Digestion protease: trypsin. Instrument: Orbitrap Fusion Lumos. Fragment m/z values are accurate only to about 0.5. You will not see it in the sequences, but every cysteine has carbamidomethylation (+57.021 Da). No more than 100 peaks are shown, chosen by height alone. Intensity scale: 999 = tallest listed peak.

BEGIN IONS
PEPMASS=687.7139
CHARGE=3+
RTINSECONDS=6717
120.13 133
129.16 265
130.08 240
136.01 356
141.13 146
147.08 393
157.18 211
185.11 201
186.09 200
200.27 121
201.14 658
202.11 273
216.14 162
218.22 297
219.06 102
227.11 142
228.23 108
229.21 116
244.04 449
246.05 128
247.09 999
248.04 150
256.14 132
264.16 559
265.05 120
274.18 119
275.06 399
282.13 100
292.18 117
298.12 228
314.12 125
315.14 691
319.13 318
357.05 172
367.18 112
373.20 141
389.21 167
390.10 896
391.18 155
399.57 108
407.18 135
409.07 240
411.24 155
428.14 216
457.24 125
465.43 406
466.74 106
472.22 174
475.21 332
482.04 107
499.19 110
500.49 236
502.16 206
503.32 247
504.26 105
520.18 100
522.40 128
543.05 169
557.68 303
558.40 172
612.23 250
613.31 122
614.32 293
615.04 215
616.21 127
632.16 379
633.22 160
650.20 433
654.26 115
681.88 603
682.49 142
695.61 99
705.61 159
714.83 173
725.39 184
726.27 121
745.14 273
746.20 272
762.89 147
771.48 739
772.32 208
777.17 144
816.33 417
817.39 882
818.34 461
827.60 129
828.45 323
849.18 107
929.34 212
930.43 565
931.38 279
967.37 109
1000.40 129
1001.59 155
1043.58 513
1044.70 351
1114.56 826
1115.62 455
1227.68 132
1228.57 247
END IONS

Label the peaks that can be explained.
147.08 [y1 +K]; 520.18 [y4 +ELM]; 632.16 [y12^2]; 817.39 [y16^2]; 967.37 [y19^2 +GEI]; 315.14 [b3 +KGE]; 1227.68 [b13]; 614.32 [b13^2]; 771.48 [b16^2 +GRT]; 557.68 [b17^3 +E]; 373.20 [y3-H2O]; 298.12 [b3-NH3]; 411.24 [b4-NH3]; 428.14 [b4 or b9^2]; 681.88 [prec-H2O^3]

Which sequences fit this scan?
KGEILGISGLMGAGRTELMK (firm)

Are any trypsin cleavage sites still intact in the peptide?
2 skipped, after K1 and R15.

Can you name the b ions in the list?
b3, b13, b16 and b17.

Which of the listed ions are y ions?
y1, y4, y12, y16 and y19.

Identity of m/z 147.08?
m/z 147.08 is identified as y1, representing the last residue (K), charge 1+.